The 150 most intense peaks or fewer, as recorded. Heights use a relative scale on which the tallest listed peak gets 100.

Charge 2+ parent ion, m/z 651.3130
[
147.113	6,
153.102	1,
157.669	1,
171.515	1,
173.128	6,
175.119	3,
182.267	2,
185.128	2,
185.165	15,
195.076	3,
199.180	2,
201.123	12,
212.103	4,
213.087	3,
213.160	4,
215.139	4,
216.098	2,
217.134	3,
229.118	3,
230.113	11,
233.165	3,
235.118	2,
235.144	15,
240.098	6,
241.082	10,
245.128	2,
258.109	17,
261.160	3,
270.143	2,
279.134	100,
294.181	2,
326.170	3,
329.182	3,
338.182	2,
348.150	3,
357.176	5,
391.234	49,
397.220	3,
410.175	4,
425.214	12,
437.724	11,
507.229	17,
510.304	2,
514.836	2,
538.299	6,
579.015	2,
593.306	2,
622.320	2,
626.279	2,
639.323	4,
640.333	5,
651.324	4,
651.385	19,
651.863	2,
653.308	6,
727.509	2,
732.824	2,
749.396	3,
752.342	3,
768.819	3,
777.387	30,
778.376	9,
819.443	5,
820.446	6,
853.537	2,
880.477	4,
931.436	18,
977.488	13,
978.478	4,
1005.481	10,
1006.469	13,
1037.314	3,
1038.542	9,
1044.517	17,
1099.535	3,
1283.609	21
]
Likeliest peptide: QEISSIHPMPY
Probability: 99%
Alternatives: -
Calculated mass: 1300.6122 Da | Share of listed intensity explained: 52% | Cleavages seen: 5 of 10 | Organism: Mus musculus | Observed mass: 1300.611 Da | Termini: one end was not made by the enzyme
Ions assigned: [(173.128, "internal-IS-CO"), (201.123, "internal-IS"), (230.113, "a2"), (235.118, "internal-HP"), (240.098, "b2-H2O"), (241.082, "b2-NH3"), (258.109, "b2"), (279.134, "y2"), (338.182, "internal-SIH"), (410.175, "y3"), (425.214, "internal-SSIH"), (437.724, "b8-H2O++"), (507.229, "y4"), (640.333, "b6-H2O"), (777.387, "b7-H2O"), (778.376, "b7-NH3"), (931.436, "y8"), (1005.481, "b9-H2O"), (1006.469, "b9-NH3"), (1044.517, "y9")]

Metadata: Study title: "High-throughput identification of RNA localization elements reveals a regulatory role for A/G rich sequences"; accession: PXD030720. Taxon: Mus musculus. The sample: material: RNA pull-down eluate from differentiated neuronal cell lysate; extract: desthiobiotinylated RNA affinity purification. Cleaved with trypsin. Instrument of acquisition: Q Exactive HF. Multiply charged fragments may be listed at their singly charged m/z, since the data were charge-deconvoluted.